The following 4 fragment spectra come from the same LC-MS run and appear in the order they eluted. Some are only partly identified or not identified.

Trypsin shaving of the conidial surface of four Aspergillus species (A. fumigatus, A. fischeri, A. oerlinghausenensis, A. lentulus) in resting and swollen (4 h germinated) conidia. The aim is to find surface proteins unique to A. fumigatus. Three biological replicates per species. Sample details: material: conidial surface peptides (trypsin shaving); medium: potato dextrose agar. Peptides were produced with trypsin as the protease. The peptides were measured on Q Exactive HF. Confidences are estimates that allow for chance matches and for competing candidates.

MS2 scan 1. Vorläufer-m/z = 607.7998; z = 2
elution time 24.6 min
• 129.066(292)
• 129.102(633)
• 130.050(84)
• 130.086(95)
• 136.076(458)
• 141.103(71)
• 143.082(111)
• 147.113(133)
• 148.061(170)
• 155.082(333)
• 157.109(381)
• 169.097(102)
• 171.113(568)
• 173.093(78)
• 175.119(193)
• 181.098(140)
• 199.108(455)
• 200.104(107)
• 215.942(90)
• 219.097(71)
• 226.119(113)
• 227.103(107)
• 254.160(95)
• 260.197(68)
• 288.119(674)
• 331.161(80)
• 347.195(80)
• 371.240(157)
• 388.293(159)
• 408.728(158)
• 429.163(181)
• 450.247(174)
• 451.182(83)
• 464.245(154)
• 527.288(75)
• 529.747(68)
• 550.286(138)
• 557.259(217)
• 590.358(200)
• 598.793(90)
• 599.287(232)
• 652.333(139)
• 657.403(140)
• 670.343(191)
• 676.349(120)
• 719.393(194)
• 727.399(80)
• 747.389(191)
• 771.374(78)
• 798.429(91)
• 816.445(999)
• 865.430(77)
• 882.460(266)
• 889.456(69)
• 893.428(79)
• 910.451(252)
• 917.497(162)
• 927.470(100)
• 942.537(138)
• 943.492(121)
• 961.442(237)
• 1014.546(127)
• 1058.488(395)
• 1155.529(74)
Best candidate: RPPGREAYPGD
P(correct): 0.99
Theoretical neutral mass: 1213.5840 Da
Backbone bonds with an ion: 5 of 10
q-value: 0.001
Precursor neutral mass: 1213.585 Da
Termini: one end was not made by the enzyme
Order taken from the database: P3-E6, P9-D11
Assigned peaks:
• 129.066(292) ?
• 129.102(633) ?
• 130.050(84) ?
• 130.086(95) ?
• 136.076(458) Imm-Y
• 141.103(71) ?
• 143.082(111) ?
• 147.113(133) ?
• 148.061(170) ?
• 155.082(333) ?
• 157.109(381) ?
• 169.097(102) ?
• 171.113(568) ?
• 173.093(78) ?
• 175.119(193) ?
• 181.098(140) ?
• 199.108(455) ?
• 200.104(107) ?
• 215.942(90) ?
• 219.097(71) ?
• 226.119(113) ?
• 227.103(107) ?
• 254.160(95) b2+
• 260.197(68) ?
• 288.119(674) y3+
• 331.161(80) ?
• 347.195(80) b6++
• 371.240(157) ?
• 388.293(159) ?
• 408.728(158) ?
• 429.163(181) ?
• 450.247(174) ?
• 451.182(83) y4+
• 464.245(154) b8++
• 527.288(75) ?
• 529.747(68) y10++
• 550.286(138) ?
• 557.259(217) ?
• 590.358(200) ?
• 598.793(90) prec-H2O++
• 599.287(232) prec-NH3++
• 652.333(139) ?
• 657.403(140) ?
• 670.343(191) ?
• 676.349(120) b6-NH3+
• 719.393(194) ?
• 727.399(80) ?
• 747.389(191) b7-NH3+
• 771.374(78) ?
• 798.429(91) ?
• 816.445(999) ?
• 865.430(77) ?
• 882.460(266) ?
• 889.456(69) ?
• 893.428(79) ?
• 910.451(252) b8-NH3+
• 917.497(162) ?
• 927.470(100) b8+
• 942.537(138) ?
• 943.492(121) ?
• 961.442(237) y9+
• 1014.546(127) ?
• 1058.488(395) y10+
• 1155.529(74) ?

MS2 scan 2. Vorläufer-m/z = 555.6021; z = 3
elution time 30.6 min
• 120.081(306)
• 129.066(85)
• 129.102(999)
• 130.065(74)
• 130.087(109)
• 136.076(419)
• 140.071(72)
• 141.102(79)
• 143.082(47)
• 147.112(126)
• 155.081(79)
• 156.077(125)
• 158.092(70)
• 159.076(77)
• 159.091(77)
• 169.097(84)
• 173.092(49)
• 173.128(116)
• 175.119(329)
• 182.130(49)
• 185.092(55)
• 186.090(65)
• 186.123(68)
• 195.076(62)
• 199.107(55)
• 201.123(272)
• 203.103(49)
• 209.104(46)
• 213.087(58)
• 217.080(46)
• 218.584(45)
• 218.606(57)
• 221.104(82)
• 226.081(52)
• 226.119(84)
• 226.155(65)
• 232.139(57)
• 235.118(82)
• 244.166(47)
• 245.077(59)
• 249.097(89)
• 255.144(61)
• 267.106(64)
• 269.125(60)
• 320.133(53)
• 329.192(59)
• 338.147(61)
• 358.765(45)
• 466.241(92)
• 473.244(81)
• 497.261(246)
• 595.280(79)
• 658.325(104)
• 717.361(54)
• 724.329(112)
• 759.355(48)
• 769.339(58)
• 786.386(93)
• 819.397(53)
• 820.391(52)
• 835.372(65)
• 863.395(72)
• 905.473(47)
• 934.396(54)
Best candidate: TPSGHNWVQGQGSGPR
P(correct): 0.80
Precursor neutral mass: 1663.784 Da
Assigned peaks:
• 120.081(306) ?
• 129.066(85) ?
• 129.102(999) ?
• 130.065(74) ?
• 130.087(109) ?
• 136.076(419) ?
• 140.071(72) ?
• 141.102(79) ?
• 143.082(47) ?
• 147.112(126) ?
• 155.081(79) ?
• 156.077(125) ?
• 158.092(70) y1-NH3+
• 159.076(77) ?
• 159.091(77) Imm-W
• 169.097(84) ?
• 173.092(49) ?
• 173.128(116) ?
• 175.119(329) y1+
• 182.130(49) ?
• 185.092(55) ?
• 186.090(65) ?
• 186.123(68) ?
• 195.076(62) ?
• 199.107(55) b2+
• 201.123(272) ?
• 203.103(49) ?
• 209.104(46) ?
• 213.087(58) ?
• 217.080(46) ?
• 218.584(45) ?
• 218.606(57) ?
• 221.104(82) ?
• 226.081(52) ?
• 226.119(84) ?
• 226.155(65) ?
• 232.139(57) ?
• 235.118(82) ?
• 244.166(47) ?
• 245.077(59) ?
• 249.097(89) ?
• 255.144(61) y2-NH3+
• 267.106(64) ?
• 269.125(60) ?
• 320.133(53) ?
• 329.192(59) y3+
• 338.147(61) ?
• 358.765(45) ?
• 466.241(92) ?
• 473.244(81) y5+
• 497.261(246) ?
• 595.280(79) ?
• 658.325(104) y7+
• 717.361(54) ?
• 724.329(112) ?
• 759.355(48) ?
• 769.339(58) ?
• 786.386(93) y8+
• 819.397(53) ?
• 820.391(52) ?
• 835.372(65) ?
• 863.395(72) ?
• 905.473(47) ?
• 934.396(54) ?

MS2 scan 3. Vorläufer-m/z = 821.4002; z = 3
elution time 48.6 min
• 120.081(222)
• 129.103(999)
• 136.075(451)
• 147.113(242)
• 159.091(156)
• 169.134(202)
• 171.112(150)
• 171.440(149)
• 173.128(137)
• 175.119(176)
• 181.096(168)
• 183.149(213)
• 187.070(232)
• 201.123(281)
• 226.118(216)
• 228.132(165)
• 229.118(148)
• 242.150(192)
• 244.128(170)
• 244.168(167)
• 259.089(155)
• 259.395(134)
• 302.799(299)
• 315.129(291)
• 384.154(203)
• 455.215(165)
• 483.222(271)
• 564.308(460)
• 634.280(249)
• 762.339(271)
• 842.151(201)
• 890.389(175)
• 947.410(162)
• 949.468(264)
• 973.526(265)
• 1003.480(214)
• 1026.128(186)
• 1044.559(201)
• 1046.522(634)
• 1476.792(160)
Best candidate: VEMHHQQLQEGVPGDNVGFNVK
P(correct): 0.90
Theoretical neutral mass: 2461.1808 Da
Backbone bonds with an ion: 9 of 21
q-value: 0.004
Precursor neutral mass: 2461.179 Da
Termini: one end was not made by the enzyme
Order taken from the database: V1-E2, M3-H5, Q9-V12, G14-V17, G18-V21
Assigned peaks:
• 120.081(222) Imm-F
• 129.103(999) y1-H2O+
• 136.075(451) ?
• 147.113(242) y1+
• 159.091(156) ?
• 169.134(202) ?
• 171.112(150) ?
• 171.440(149) ?
• 173.128(137) ?
• 175.119(176) ?
• 181.096(168) ?
• 183.149(213) ?
• 187.070(232) ?
• 201.123(281) a2+
• 226.118(216) ?
• 228.132(165) ?
• 229.118(148) b2+
• 242.150(192) ?
• 244.128(170) ?
• 244.168(167) ?
• 259.089(155) ?
• 259.395(134) ?
• 302.799(299) ?
• 315.129(291) internal QEG
• 384.154(203) ?
• 455.215(165) ?
• 483.222(271) internal PGDNV
• 564.308(460) y5+
• 634.280(249) b5+
• 762.339(271) b6+
• 842.151(201) ?
• 890.389(175) b7+
• 947.410(162) ?
• 949.468(264) y9+
• 973.526(265) ?
• 1003.480(214) b8+
• 1026.128(186) ?
• 1044.559(201) ?
• 1046.522(634) y10+
• 1476.792(160) ?

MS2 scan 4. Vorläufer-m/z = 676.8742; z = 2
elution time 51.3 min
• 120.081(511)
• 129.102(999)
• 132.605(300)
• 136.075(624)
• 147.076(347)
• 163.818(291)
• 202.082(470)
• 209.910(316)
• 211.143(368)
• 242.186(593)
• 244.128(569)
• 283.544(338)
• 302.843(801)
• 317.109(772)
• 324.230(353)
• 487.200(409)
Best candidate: SNDVIEPILKPQ
P(correct): 0.40
Precursor neutral mass: 1351.734 Da
Assigned peaks:
• 120.081(511) ?
• 129.102(999) ?
• 132.605(300) ?
• 136.075(624) ?
• 147.076(347) y1+
• 163.818(291) ?
• 202.082(470) b2+
• 209.910(316) ?
• 211.143(368) ?
• 242.186(593) ?
• 244.128(569) y2+
• 283.544(338) ?
• 302.843(801) ?
• 317.109(772) b3+
• 324.230(353) internal PIL
• 487.200(409) ?